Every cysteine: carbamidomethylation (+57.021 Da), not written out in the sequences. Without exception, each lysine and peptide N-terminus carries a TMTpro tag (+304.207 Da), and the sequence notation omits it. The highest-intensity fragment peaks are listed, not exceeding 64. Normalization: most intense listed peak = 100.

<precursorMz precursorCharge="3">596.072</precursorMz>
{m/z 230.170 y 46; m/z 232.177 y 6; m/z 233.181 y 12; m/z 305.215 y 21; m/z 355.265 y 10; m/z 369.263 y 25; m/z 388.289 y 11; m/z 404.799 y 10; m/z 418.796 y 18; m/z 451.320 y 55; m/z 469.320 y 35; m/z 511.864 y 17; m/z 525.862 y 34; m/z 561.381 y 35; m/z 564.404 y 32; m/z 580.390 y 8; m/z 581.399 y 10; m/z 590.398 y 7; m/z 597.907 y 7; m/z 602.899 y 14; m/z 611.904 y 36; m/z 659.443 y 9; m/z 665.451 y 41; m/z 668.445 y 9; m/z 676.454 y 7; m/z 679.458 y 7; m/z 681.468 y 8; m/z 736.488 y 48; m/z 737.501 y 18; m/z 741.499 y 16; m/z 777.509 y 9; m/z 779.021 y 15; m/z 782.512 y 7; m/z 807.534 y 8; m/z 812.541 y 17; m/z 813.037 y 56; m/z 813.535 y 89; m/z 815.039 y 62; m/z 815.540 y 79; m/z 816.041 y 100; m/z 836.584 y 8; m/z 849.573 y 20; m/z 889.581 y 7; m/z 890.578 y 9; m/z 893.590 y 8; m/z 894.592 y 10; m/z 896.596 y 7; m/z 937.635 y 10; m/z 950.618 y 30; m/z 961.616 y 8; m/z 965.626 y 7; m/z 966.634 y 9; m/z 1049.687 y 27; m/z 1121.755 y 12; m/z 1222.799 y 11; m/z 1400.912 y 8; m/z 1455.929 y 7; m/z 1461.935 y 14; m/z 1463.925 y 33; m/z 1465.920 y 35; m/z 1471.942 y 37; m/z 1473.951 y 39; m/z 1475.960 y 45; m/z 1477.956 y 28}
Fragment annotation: 451.320 is y1+, 564.404 is y2+, 665.451 is y3+, 736.488 is y4+, 849.573 is y5+, 950.618 is y6+, 1049.687 is y7+, 369.263 is b1++, 836.584 is b2+, 418.796 is b2++, 937.635 is b3+, 469.320 is b3++, 525.862 is b4++, 1121.755 is b5+, 561.381 is b5++, 1222.799 is b6+, 611.904 is b6++, 668.445 is b7++, 602.899 is b6-H2O++, 659.443 is b7-H2O++, 590.398 is prec-NH3+++, 305.215 is tag ion
Candidate sequences:
  KVTLATLK | almost certain
Chemical formula: C64[13C]21H151N13[15N]6O20
Theoretical neutral mass: 1785.1909 Da
Protein match: Nucleophosmin (NPM1, P06748)
Protein positions: 73-80
Stretches of unproven order: none

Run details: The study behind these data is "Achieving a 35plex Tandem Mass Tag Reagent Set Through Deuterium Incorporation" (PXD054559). Material from Homo sapiens was analysed. Recorded for this sample: material: cells. Digestion protease: trypsin. Fragmentation = HCD.